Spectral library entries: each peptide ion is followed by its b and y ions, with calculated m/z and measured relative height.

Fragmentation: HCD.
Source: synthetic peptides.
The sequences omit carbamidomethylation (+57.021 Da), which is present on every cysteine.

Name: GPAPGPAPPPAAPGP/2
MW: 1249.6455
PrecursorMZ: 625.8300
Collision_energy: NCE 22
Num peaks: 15
116.071 6 y1
155.081 5 b2
173.092 5 y2
226.119 3 b3
270.145 100 y3
323.171 1 b4
341.182 6 y4
548.283 13 b7
606.325 2 y7
645.336 2 b8
703.377 13 y8
910.478 7 b11
981.515 90 b12
1025.542 3 y12
1135.589 4 b14

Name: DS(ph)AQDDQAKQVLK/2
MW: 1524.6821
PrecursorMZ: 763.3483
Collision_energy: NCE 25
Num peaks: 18
147.113 28 y1
260.197 30 y2
359.265 13 y3
482.128 6 b4
487.324 16 y4
586.817 20 y10++
597.155 4 b5
615.419 13 y5
622.336 38 y11++
633.754 6 b11++
686.456 12 y6
705.835 100 y12++
814.515 20 y7
929.541 27 y8
1044.568 31 y9
1172.627 8 y10
1266.500 5 b11
1379.584 7 b12

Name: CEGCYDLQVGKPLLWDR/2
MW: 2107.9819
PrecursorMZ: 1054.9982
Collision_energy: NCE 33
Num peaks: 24
175.119 23 y1
290.081 20 b2
290.146 10 y2
347.102 19 b3
476.225 17 y3
507.133 16 b4
589.309 12 y4
662.890 3 y11++
670.196 4 b5
702.393 2 y5
785.223 17 b6
799.446 100 y6
801.936 4 y13++
898.307 9 b7
910.462 19 y15++
927.541 9 y7
984.562 81 y8
1026.366 11 b8
1083.631 51 y9
1125.434 8 b9
1211.690 31 y10
1324.774 22 y11
1439.801 15 y12
1602.864 3 y13

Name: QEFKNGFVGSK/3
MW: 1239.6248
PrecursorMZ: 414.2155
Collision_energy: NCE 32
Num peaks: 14
147.113 42 y1
195.621 5 y4++
234.145 31 y2
258.108 2 b2
291.166 100 y3
390.235 67 y4
405.177 2 b3
418.735 8 y8++
492.269 4 y9++
533.272 4 b4
537.303 8 y5
594.325 21 y6
708.367 22 y7
836.462 4 y8

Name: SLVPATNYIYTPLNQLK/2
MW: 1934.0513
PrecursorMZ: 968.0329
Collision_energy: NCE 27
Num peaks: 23
147.113 3 y1
201.123 38 b2
260.197 4 y2
300.192 11 b3
388.255 3 y3
397.245 2 b4
468.282 2 b5
502.298 5 y4
569.329 2 b6
683.372 1 b7
712.435 37 y6
813.483 24 y7
818.441 100 y14++
846.436 3 b8
867.975 12 y15++
959.520 4 b9
976.546 41 y8
1089.630 26 y9
1252.694 11 y10
1366.737 9 y11
1467.784 7 y12
1538.821 4 y13
1635.874 22 y14

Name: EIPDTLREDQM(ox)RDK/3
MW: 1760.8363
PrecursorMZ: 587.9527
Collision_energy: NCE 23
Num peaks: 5
243.134 19 b2
347.171 2 y5++
654.322 3 y10++
711.836 2 y11++
760.362 100 y12++

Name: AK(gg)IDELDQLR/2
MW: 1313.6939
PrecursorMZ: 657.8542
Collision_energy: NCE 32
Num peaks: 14
175.119 7 y1
288.203 3 y2
314.182 16 b2
416.262 15 y3
427.266 10 b3
514.256 1 b8++
531.289 9 y4
542.293 1 b4
622.336 8 y9++
644.373 13 y5
671.336 1 b5
773.415 22 y6
888.442 65 y7
1001.526 100 y8

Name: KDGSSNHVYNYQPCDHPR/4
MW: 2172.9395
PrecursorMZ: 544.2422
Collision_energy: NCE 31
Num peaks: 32
175.119 3 y1
205.119 3 y3++
244.129 3 b2
272.172 14 y2
295.132 2 b6++
301.151 6 b3
363.662 16 b7++
391.174 42 y6++
409.231 16 y3
413.196 9 b8++
455.203 2 y7++
483.551 2 y11+++
494.728 11 b9++
524.258 11 y4
536.735 1 y8++
551.749 38 b10++
567.251 1 y13+++
589.258 3 b6
593.757 7 y9++
625.273 2 y15+++
633.281 22 b11++
675.288 21 y10++
684.288 11 y5
697.310 6 b12++
724.822 4 y11++
726.317 9 b7
781.341 100 y6
825.385 3 b8
909.400 5 y7
988.448 3 b9
1023.430 1 y17++
1072.463 2 y8

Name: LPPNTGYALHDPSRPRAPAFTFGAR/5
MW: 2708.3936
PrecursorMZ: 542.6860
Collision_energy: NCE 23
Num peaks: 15
211.144 44 b2
303.178 4 y3
510.948 100 y14+++
549.290 4 y15+++
580.309 7 b6
590.293 19 b11++
594.976 26 y16+++
632.671 22 y17+++
656.350 33 y18+++
710.705 11 y19+++
729.712 11 y20+++
743.372 4 b7
763.394 22 y21+++
801.409 11 y22+++
814.409 4 b8

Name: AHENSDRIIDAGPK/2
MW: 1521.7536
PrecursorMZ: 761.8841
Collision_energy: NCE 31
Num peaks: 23
147.113 10 y1
209.103 27 b2
244.166 30 y2
301.187 18 y3
338.146 12 b3
372.224 100 y4
487.251 11 y5
576.276 2 b10++
593.315 4 y11++
600.335 2 y6
611.794 3 b11++
640.305 12 b12++
654.248 8 b6
657.836 12 y12++
726.365 17 y13++
869.520 11 y8
923.433 3 b8
1036.517 8 b9
1151.544 92 b10
1185.622 10 y11
1222.581 9 b11
1279.603 24 b12
1314.665 14 y12